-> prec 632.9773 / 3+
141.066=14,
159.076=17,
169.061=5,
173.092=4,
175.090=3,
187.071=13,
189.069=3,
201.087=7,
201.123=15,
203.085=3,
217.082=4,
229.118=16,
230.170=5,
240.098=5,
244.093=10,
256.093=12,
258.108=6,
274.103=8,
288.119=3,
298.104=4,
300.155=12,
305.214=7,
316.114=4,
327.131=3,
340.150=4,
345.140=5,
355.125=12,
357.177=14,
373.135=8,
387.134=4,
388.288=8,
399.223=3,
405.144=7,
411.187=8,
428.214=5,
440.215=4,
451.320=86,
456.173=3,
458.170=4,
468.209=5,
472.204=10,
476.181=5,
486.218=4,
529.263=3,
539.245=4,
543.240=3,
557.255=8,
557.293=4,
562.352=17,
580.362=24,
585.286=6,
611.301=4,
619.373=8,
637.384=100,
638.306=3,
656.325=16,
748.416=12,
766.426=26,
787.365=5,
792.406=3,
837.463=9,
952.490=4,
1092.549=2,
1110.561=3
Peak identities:
451.320 y1 +K[+304.2071]
580.362 y2 +E
637.384 y3 +G
766.426 y4 +E
837.463 y5 +A
952.490 y6 +D
1110.561 y8 +GT
229.118 b2 +VE
357.177 b3 +Q
472.204 b4 +D
585.286 b5 +L
656.325 b6 +A
787.365 b7 +M
562.352 y2-H2O
619.373 y3-H2O
748.416 y4-H2O
1092.549 y8-H2O
340.150 b3-NH3
201.123 a2
557.293 a5
141.066 GT-H2O internal
159.076 GT internal
173.092 AE-CO internal
175.090 AM-CO internal
187.071 DA internal
189.069 MG internal
201.087 AE internal
203.085 AM internal
217.082 TD internal
240.098 EQ-H2O internal
244.093 QD internal
256.093 GTD-H2O internal
258.108 EQ internal
274.103 GTD internal
288.119 TDA internal
298.104 DAE-H2O internal
300.155 DLA internal
316.114 DAE internal
345.140 GTDA internal
355.125 EQD-H2O internal
373.135 EQD internal
405.144 MGTD internal
428.214 QDLA internal
486.218 EQDL internal
305.214 tag ion
First choice: VEQDLAMGTDAEGEK[+304.2071]
P(correct): 99%
Next best: -
PTMs: a TMTpro tag on K15
Cleavages seen: 12 of 14
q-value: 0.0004
Source protein: Syntaxin-binding protein 1 (Stxbp1, P61765)

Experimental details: The sample comes from Rattus norvegicus. Sample details: material: hippocampus; time: young adult (8 weeks old at start); tmt mix: ethanol gavage and water gavage rats; fraction: 23. Protease for the digest: trypsin. Spectrometer: Q Exactive HF.